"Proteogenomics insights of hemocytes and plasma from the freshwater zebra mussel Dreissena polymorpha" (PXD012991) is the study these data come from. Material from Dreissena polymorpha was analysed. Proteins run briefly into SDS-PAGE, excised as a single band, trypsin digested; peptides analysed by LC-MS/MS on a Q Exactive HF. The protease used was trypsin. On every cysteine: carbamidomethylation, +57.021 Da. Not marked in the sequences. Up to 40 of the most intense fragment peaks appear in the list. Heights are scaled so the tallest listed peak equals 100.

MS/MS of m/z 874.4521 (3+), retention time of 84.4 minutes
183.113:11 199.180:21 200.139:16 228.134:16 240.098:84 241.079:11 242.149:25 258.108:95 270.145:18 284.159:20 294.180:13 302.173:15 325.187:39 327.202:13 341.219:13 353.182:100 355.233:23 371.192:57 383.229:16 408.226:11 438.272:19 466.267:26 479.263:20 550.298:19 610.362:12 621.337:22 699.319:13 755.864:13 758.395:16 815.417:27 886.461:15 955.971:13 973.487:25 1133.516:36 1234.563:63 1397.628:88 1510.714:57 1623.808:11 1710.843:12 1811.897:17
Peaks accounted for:
294.18 y2 +FK
408.23 y3 +N
479.26 y4 +A
550.30 y5 +A
621.34 y6 +A
758.40 y7 +H
815.42 y8 +G
886.46 y9 +A
973.49 y10 +S
1133.52 y11 +C
1234.56 y12 +T
1397.63 y13 +Y
699.32 y13²⁺
1510.71 y14 +I
755.86 y14²⁺
1623.81 y15 +I
1710.84 y16 +S
1811.90 y17 +T
955.97 y18²⁺ +V
258.11 b2 +EQ
371.19 b3 +L
240.10 b2-H2O
241.08 b2-NH3
353.18 b3-H2O
466.27 b4-H2O
200.14 int(QV-CO)
228.13 int(QV)
242.15 int(QL)
284.16 int(TSI-H2O)
302.17 int(TSI)
327.20 int(QVV)
341.22 int(IQV)
355.23 int(QLI)
First choice: EQLIQVVTSIIYTCSAGHAAANFK (99%)
Error: +1.0 ppm
Share of listed intensity explained: 88%
Bonds covered: 19 of 23
Protein: Lipoxygenase domain-containing protein (DPMN_013206, A0A9D4S276)
Position in protein: 468-491
Neutral mass: 2620.334 Da
Order not fixed by the main ion series: E1-Q2, I4-V6, F23-K24